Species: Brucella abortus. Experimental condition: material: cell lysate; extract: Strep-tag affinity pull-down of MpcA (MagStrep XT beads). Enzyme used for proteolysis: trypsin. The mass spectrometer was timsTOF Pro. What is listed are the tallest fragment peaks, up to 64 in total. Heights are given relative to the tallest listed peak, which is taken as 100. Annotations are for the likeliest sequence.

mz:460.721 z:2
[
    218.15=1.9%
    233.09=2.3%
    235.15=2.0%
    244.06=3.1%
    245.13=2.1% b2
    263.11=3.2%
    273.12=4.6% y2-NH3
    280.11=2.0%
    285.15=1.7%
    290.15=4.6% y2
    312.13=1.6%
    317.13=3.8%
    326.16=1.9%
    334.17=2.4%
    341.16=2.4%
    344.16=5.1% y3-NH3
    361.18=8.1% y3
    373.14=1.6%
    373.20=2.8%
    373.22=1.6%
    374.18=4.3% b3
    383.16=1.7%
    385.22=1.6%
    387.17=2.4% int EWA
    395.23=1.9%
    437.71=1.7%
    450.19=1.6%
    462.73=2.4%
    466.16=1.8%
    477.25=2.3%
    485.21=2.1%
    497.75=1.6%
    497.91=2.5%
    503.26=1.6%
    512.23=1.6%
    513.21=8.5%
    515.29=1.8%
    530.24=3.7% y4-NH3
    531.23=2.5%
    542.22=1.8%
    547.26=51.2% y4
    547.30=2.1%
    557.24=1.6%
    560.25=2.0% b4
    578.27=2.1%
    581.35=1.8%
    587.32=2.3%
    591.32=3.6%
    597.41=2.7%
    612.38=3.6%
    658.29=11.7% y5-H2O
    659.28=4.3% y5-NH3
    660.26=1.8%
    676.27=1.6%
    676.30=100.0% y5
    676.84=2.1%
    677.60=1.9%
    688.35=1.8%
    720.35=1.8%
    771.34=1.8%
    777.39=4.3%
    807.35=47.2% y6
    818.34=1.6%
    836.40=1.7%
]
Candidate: LMEWADR (secure)
Mods: none; Backbone bonds with an ion: 5 of 6; Source protein: Pyruvate, phosphate dikinase (ppdK, Q57EM2); Residues: 537-543; Organism: Brucella abortus